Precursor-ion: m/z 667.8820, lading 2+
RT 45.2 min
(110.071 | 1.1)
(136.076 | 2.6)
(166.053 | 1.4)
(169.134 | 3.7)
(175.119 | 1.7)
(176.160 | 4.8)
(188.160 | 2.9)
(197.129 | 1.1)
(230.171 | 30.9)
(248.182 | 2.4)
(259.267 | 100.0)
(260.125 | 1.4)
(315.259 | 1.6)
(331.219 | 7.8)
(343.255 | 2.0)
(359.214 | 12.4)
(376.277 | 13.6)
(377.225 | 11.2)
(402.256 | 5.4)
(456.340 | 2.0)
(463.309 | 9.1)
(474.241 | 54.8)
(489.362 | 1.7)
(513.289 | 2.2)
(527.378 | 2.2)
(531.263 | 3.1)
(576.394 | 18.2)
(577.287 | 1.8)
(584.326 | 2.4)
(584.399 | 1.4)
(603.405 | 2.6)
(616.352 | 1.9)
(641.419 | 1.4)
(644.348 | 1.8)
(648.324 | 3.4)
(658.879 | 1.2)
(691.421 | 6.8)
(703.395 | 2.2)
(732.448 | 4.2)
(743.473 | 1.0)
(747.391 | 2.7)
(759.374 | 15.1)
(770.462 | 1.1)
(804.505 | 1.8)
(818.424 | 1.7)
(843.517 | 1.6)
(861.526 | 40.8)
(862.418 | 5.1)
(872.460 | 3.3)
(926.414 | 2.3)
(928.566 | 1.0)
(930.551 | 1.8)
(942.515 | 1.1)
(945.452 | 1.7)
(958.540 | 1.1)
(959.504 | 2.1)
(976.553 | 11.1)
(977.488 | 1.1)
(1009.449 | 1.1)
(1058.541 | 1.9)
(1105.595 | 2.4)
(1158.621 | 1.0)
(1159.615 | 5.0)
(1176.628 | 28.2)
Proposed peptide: (+229.16)-EDGTVDIK(+229.16)
Confidence: 95%
Not ruled out: none
Mods: a TMT 6/10/11-plex tag on the N-terminus and a TMT 6/10/11-plex tag on K8 | Elemental formula: C52[13C]8H101N11[15N]2O20 | Monoisotopic mass: 1333.7495 Da | Error: -0.0 ppm | Share of listed intensity explained: 39% | Bond coverage: 5 of 7 | From protein: Uncharacterized protein YtfI (ytfI, O34917) | Protein's organism: Bacillus subtilis
Peak labels:
intact tag: 230.171
a1: 331.219
b1: 359.214
y1: 376.277
b2: 474.241
y2: 489.362
b3: 531.263
precursor-18^2: 658.879
y5: 804.505
y6-18: 843.517
y6: 861.526
y7-18: 958.540
y7: 976.553
Probably mixed in: (+229.16)-M(+15.99)AEAYNM(+15.99)PVENIK(+229.16), 3+, precursor 667.34. Ions: b3 577.287, y3 603.405, b4 648.324, y4 732.448, y6 928.566

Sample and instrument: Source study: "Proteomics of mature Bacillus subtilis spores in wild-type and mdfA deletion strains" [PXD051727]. Sample source (organism): Bacillus subtilis PY79. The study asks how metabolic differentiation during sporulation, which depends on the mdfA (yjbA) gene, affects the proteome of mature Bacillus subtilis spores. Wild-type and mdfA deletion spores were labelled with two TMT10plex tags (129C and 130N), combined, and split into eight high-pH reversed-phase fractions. Sample details: strain: PY79; material: mature spores; extract: high pH reversed-phase peptide fraction; fraction: 1. The proteins underwent trypsin digestion. What were the spectra measured on? Orbitrap Fusion.